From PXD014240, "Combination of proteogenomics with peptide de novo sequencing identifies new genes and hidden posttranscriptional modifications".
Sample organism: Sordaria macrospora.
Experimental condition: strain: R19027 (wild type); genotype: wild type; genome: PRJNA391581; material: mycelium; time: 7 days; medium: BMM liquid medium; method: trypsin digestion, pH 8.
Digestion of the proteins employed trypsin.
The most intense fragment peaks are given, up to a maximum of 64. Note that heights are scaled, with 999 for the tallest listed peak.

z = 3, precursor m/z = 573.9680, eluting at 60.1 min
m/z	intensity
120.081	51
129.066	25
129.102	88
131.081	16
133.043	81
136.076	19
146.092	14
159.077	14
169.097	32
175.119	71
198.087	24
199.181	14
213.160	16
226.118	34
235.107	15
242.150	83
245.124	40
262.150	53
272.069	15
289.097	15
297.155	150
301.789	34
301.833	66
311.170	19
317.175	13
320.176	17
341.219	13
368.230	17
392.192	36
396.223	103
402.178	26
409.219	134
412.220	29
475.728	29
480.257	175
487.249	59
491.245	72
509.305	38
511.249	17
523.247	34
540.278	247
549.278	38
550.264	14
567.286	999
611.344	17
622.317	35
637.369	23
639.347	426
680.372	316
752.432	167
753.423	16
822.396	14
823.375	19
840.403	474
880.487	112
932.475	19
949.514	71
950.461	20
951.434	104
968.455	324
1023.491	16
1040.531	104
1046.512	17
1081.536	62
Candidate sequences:
1. KDPAQVLQC[Carbamidomethyl]ISAFSR | very high
PTMs: carbamidomethylation on C9
Mass error: +2.8 ppm
Matched intensity: 86%
Backbone bonds with an ion: 11 of 14
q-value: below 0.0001
Protein: Calponin-homology (CH) domain-containing protein (SMACR_06689, A0A8S8ZII1)
Neutral mass: 1718.882 Da
Order taken from the database: K1-A4
Annotation:
120.081	51	immonium F
129.066	25	?
129.102	88	?
131.081	16	SA-CO internal
133.043	81	immonium C(cam)
136.076	19	?
146.092	14	?
159.077	14	SA internal
169.097	32	PA internal
175.119	71	y(1)
198.087	24	?
199.181	14	?
213.160	16	VL internal
226.118	34	b(2)-H2O
235.107	15	FS internal
242.150	83	LQ internal
245.124	40	y(2)-NH3
262.150	53	y(2)
272.069	15	?
289.097	15	QC[Carbamidomethyl] internal
297.155	150	PAQ internal
301.789	34	?
301.833	66	?
311.170	19	b(6)-H2O++
317.175	13	?
320.176	17	b(6)++
341.219	13	QVL internal
368.230	17	?
392.192	36	y(3)-NH3
396.223	103	PAQV internal
402.178	26	LQC[Carbamidomethyl] internal
409.219	134	y(3)
412.220	29	b(4)
475.728	29	y(8)-H2O++
480.257	175	y(4)
487.249	59	?
491.245	72	?
509.305	38	PAQVL internal
511.249	17	?
523.247	34	b(5)-NH3
540.278	247	b(5)
549.278	38	y(5)-H2O
550.264	14	y(5)-NH3
567.286	999	y(5)
611.344	17	?
622.317	35	b(6)-NH3
637.369	23	PAQVLQ internal
639.347	426	b(6)
680.372	316	y(6)
752.432	167	b(7)
753.423	16	?
822.396	14	y(7)-H2O
823.375	19	y(7)-NH3
840.403	474	y(7)
880.487	112	b(8)
932.475	19	?
949.514	71	?
950.461	20	?
951.434	104	y(8)-NH3
968.455	324	y(8)
1023.491	16	b(9)-NH3
1040.531	104	?
1046.512	17	?
1081.536	62	y(9)